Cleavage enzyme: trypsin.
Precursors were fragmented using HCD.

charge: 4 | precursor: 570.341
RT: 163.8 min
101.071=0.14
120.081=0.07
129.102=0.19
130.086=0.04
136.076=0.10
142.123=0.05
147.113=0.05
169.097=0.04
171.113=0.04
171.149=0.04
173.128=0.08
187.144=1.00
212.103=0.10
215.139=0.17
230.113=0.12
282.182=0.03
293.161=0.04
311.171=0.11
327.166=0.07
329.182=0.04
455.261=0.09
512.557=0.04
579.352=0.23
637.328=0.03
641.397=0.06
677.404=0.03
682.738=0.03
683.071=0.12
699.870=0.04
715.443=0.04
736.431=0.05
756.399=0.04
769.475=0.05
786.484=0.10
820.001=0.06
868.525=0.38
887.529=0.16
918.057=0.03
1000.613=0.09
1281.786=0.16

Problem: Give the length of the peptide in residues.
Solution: A total of 22 residues.

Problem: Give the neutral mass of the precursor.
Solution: 2277.335 Da. Working: subtract the proton mass 1.00728 from the m/z, then multiply by 4.

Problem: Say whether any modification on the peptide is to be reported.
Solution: No.

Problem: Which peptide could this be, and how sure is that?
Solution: TIQTVPTGAKPAILTATRPITK 99%

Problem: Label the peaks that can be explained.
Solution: 101.071 imm Q, 129.102 y1-H2O, 130.086 y1-NH3, 147.113 y1, 169.097 int PA, 187.144 a2, 212.103 int QT-H2O, 215.139 b2, 230.113 int QT, 282.182 int PAI, 311.171 int QTV-H2O, 327.166 int PTGA, 329.182 int QTV, 455.261 int PTGAK, 579.352 y17³⁺, 641.397 y12²⁺, 715.443 y6, 769.475 y15²⁺, 786.484 y7, 820.001 y16²⁺, 868.525 y17²⁺, 887.529 y8, 918.057 y18²⁺, 1000.613 y9, 1281.786 y12